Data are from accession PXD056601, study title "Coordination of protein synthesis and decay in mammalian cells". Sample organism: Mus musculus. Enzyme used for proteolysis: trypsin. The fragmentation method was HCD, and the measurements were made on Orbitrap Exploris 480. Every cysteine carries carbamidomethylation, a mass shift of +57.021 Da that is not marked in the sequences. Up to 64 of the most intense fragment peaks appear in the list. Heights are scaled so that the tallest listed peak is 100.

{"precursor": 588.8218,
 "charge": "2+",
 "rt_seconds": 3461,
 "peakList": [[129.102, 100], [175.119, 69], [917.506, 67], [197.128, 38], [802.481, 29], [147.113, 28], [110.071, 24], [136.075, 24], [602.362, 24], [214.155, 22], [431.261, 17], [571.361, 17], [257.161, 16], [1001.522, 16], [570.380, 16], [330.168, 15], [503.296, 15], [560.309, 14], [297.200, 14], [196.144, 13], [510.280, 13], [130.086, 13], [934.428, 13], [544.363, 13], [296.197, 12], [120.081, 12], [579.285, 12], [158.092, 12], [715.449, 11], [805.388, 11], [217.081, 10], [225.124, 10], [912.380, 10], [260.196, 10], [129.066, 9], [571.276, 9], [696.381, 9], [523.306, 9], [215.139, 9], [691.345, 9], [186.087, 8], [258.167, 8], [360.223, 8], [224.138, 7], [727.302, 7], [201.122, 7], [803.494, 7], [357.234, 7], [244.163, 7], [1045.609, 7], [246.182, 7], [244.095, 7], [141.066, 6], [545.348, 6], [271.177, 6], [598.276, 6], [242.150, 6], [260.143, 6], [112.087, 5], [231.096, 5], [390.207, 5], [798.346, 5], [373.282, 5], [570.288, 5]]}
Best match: MKDSLVLQSR - very high
Protein: Probable cytosolic iron-sulfur protein assembly protein CIAO1 (Ciao1, Q99KN2)
Location: 1-10
Organism: Mus musculus
Residues the ladder does not order: Q8-S9
Fragment ions:
175.119: y1+
390.207: y3+
503.296: y4+
602.362: y5+
715.449: y6+
802.481: y7+
917.506: y8+
1045.609: y9+
523.306: y9++
260.143: b2+
158.092: y1-NH3+
112.087: imm. R-NH3